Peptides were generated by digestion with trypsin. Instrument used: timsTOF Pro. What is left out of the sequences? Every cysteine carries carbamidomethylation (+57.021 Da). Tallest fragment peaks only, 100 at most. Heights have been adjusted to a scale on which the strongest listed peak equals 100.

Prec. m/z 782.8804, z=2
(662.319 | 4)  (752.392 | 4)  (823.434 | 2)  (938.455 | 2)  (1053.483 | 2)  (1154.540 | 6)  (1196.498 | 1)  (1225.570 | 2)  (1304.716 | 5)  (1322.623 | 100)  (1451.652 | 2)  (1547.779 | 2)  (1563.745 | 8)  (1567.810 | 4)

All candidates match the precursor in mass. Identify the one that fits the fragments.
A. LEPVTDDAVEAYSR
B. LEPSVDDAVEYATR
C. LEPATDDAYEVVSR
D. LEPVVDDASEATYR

Pick C, LEPATDDAYEVVSR. Matched ions (b and y): 3 for A, 3 for B, 8 for C and 3 for D.

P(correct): 0.99
Ions assigned: y6 (752.392) | y7 (823.434) | y8 (938.455) | y9 (1053.483) | y10 (1154.540) | y11 (1225.570) | y12 (1322.623) | y13 (1451.652)